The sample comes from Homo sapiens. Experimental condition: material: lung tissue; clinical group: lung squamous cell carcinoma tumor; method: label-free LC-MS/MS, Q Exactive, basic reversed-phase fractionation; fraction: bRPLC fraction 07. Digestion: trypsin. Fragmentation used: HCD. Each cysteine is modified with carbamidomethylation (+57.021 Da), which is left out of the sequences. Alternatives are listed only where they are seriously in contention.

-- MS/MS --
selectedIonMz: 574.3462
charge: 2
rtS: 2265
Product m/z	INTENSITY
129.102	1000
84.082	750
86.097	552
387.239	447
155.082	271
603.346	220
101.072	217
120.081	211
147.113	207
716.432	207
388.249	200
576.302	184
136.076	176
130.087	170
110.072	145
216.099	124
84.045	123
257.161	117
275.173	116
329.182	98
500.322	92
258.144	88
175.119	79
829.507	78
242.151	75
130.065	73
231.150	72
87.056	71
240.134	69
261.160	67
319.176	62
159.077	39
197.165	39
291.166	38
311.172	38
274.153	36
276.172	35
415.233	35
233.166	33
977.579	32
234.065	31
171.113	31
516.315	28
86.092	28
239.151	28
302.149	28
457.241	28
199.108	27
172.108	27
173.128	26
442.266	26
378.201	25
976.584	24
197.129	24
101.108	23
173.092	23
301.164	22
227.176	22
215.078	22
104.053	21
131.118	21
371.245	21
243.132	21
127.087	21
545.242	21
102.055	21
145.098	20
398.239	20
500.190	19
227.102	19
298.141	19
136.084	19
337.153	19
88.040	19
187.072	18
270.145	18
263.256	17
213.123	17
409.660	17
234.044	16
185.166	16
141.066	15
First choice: [Carbamyl]-KFLLSQLQK
Est. probability: 0.99
Mods: carbamylation on the N-terminus
Precursor error: +1.5 ppm
Intensity explained: 62%
Bonds covered: 8 of 8
Protein's organism: Homo sapiens
Precursor neutral mass: 1146.678 Da
Order not fixed by the main ion series: none
Annotation: [(84.045, "immonium Q-NH3"), (84.082, "immonium K-NH3"), (86.097, "immonium L/I"), (101.072, "immonium Q"), (101.108, "immonium K"), (120.081, "immonium F"), (129.102, "y1-H2O"), (130.087, "y1-NH3"), (147.113, "y1"), (172.108, "b1"), (257.161, "y2-H2O"), (258.144, "y2-NH3"), (275.173, "y2"), (301.164, "b2-H2O"), (302.149, "b2-NH3"), (311.172, "int LSQ-H2O"), (319.176, "b2"), (329.182, "int LSQ"), (388.249, "y3"), (415.233, "b3-NH3"), (442.266, "int LLSQ"), (457.241, "int SQLQ"), (516.315, "y4"), (603.346, "y5"), (716.432, "y6"), (829.507, "y7"), (976.584, "y8")]